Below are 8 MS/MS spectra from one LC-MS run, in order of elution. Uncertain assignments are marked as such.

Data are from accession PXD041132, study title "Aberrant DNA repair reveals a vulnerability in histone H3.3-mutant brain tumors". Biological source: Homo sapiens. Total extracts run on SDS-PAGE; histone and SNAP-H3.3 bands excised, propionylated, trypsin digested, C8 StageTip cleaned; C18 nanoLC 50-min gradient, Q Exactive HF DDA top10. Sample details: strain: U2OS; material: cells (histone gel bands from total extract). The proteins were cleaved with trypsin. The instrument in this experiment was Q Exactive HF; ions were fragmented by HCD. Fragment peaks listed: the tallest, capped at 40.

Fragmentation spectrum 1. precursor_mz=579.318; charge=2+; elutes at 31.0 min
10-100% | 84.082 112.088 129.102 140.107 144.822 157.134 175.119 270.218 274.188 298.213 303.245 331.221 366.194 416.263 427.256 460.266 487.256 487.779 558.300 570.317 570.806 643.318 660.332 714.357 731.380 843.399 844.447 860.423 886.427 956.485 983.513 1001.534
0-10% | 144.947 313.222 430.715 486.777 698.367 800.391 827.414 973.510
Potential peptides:
  K[Propionyl]LEAAEERR | moderate
  [Propionyl]-KLEAAEERR | very weak
Fragment matches (best match): 112.088 = imm. R-NH3; 157.134 = a1; 175.119 = y1; 270.218 = a2; 298.213 = b2; 331.221 = y2; 366.194 = y6 2+; 427.256 = b3; 430.715 = y7 2+; 460.266 = y3; 487.256 = y8 2+; 570.317 = precursor-H2O 2+; 570.806 = precursor-NH3 2+; 643.318 = y5-NH3; 698.367 = b6; 714.357 = y6-NH3; 731.380 = y6; 827.414 = b7; 843.399 = y7-NH3; 860.423 = y7; 956.485 = y8-NH3; 973.510 = y8; 983.513 = b8

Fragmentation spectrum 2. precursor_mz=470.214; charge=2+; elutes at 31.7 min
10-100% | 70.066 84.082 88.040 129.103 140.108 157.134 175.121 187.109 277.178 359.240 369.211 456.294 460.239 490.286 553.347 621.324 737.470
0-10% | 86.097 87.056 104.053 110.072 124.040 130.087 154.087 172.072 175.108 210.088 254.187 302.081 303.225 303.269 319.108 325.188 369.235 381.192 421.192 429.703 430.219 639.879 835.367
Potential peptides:
  NGM[Oxidation]MMK[Propionyl]R | strong
Share of listed intensity explained: 21%; Organism: Homo sapiens
Fragment matches: 87.056 = a1; 104.053 = imm. M; 172.072 = b2; 175.121 = y1; 302.081 = b3-NH3; 319.108 = b3; 359.240 = y2; 490.286 = y3; 621.324 = y4

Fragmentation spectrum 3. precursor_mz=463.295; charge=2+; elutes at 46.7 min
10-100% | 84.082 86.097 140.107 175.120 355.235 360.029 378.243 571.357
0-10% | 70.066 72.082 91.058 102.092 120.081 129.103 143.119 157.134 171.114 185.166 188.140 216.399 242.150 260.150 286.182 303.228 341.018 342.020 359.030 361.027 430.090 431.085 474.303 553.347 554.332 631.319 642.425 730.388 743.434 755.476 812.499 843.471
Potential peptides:
  LGK[Propionyl]PSLVR | strong
Share of listed intensity explained: 58%
Fragment matches: 70.066 = imm. P; 72.082 = imm. V; 86.097 = imm. L/I; 143.119 = a2; 171.114 = b2; 175.120 = y1; 242.150 = int. GK[Propionyl]; 286.182 = y5 2+; 355.235 = b3; 378.243 = y6 2+; 474.303 = y4; 553.347 = y5-H2O; 554.332 = y5-NH3; 571.357 = y5; 755.476 = y6; 812.499 = y7

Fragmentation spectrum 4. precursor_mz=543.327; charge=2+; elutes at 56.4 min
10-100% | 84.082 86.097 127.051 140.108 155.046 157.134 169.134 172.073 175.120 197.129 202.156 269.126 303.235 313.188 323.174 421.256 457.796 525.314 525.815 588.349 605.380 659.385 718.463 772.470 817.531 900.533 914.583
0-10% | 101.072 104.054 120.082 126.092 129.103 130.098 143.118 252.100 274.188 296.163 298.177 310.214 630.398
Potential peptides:
  GNPVLK[Propionyl]FVR | strong
Share of listed intensity explained: 56%; Organism: Homo sapiens
Fragment matches: 86.097 = imm. L/I; 120.082 = imm. F; 155.046 = b2-NH3; 169.134 = int. PV-CO; 172.073 = b2; 175.120 = y1; 197.129 = int. PV; 252.100 = b3-NH3; 269.126 = b3; 274.188 = y2; 310.214 = int. PVL; 421.256 = y3; 457.796 = y7 2+; 588.349 = y4-NH3; 605.380 = y4; 718.463 = y5; 817.531 = y6; 914.583 = y7

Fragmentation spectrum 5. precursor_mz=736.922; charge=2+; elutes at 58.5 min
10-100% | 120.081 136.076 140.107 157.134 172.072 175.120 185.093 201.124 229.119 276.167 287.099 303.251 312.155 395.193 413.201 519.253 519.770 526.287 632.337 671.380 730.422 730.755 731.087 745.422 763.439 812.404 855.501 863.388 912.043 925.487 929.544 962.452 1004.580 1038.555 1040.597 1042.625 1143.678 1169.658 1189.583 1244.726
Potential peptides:
  DITTIK[Propionyl]LLNETR | strong
Share of listed intensity explained: 47%; Organism: Homo sapiens
Fragment matches: 175.120 = y1; 201.124 = a2; 229.119 = b2; 276.167 = y2; 312.155 = b3-H2O; 413.201 = b4-H2O; 519.253 = y4; 526.287 = b5-H2O; 632.337 = y5; 745.422 = y6; 929.544 = y7; 1042.625 = y8; 1143.678 = y9; 1244.726 = y10

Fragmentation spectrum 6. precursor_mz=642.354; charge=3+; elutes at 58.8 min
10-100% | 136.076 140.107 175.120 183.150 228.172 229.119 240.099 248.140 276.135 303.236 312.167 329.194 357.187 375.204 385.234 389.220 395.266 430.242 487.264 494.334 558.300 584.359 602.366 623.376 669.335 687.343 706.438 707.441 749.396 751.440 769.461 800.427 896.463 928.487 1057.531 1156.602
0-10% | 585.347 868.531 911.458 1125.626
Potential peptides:
  QFVPIK[Propionyl]VEQIEAGTPGR | strong
Share of listed intensity explained: 72%; Organism: Homo sapiens
Fragment matches: 175.120 = y1; 229.119 = int. VE; 248.140 = a2; 276.135 = b2; 312.167 = y3-NH3; 329.194 = y3; 375.204 = b3; 385.234 = b6 2+; 395.266 = int. PIK[Propionyl]; 430.242 = y4; 487.264 = y5; 494.334 = int. VPIK[Propionyl]; 558.300 = y6; 623.376 = int. PIK[Propionyl]VE; 669.335 = y7-H2O; 687.343 = y7; 751.440 = int. PIK[Propionyl]VEQ; 769.461 = b6; 800.427 = y8; 868.531 = b7; 911.458 = y9-NH3; 928.487 = y9; 1057.531 = y10; 1125.626 = b9; 1156.602 = y11

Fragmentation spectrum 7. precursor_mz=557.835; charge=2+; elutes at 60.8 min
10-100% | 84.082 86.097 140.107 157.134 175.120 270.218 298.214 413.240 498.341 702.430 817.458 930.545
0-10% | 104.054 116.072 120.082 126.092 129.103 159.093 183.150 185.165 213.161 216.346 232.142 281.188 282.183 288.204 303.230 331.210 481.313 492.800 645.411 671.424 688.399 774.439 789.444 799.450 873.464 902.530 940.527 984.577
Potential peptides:
  K[Propionyl]LDGFPLLR | strong
Share of listed intensity explained: 59%; Organism: Homo sapiens
Fragment matches: 86.097 = imm. L/I; 120.082 = imm. F; 157.134 = a1; 175.120 = y1; 270.218 = a2; 281.188 = b2-NH3; 288.204 = y2; 298.214 = b2; 413.240 = b3; 481.313 = y4-NH3; 498.341 = y4; 645.411 = y5; 702.430 = y6; 799.450 = y7-H2O; 817.458 = y7; 930.545 = y8

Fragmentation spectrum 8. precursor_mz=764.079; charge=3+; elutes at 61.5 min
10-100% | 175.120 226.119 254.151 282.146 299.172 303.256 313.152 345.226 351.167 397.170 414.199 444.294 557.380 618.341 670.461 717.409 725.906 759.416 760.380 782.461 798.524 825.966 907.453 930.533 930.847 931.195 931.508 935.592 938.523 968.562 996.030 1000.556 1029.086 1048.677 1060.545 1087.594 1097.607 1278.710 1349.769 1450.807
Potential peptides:
  K[Propionyl]NDPQSITADDLHQLLVVAR with an M+1 precursor | moderate
Fragment matches: 175.120 = y1; 226.119 = int. PQ; 282.146 = b2-NH3; 299.172 = b2; 313.152 = int. PQS; 345.226 = y3; 397.170 = b3-NH3; 414.199 = b3; 444.294 = y4; 557.380 = y5; 670.461 = y6; 725.906 = y13 2+; 798.524 = y7; 825.966 = y15 2+; 935.592 = y8; 938.523 = y17 2+; 996.030 = y18 2+; 1048.677 = y9; 1278.710 = y11; 1349.769 = y12; 1450.807 = y13